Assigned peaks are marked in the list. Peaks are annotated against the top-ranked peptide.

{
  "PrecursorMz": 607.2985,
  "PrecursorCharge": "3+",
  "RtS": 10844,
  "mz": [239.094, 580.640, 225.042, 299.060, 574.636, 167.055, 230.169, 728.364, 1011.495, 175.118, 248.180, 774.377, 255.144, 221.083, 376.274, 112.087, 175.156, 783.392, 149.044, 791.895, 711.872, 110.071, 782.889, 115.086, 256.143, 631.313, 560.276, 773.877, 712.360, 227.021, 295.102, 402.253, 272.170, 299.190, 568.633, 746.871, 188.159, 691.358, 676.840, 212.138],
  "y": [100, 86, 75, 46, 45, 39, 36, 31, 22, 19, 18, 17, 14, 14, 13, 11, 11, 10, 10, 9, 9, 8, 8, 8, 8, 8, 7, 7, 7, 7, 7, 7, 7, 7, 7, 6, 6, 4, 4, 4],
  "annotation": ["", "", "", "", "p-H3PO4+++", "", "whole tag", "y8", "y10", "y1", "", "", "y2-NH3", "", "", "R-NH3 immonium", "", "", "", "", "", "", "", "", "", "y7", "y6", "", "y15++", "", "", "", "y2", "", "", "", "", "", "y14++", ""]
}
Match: [+229.1629]-S[+79.9663]AGGARPWPAGGSSPR
Confidence: 0.99
Modified residues: a TMT 6/10/11-plex tag on the N-terminus and phosphorylation on S1
Molecular formula: C72[13C]4H120N24[15N]O25P
Theoretical neutral mass: 1818.8729 Da
Matched intensity: 28%
Backbone bonds with an ion: 8 of 15
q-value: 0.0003
Organism: Chlamydomonas reinhardtii
Observed mass: 1818.874 Da
Stretches of unproven order: G3-R6, P7-W8, G11-S14

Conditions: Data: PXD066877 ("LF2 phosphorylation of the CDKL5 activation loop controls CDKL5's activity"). The sample was obtained from Chlamydomonas reinhardtii. The sample: method: TMT 6-plex, Q Exactive Plus. Proteins were subjected to digestion with trypsin. The peptide ions were fragmented by HCD.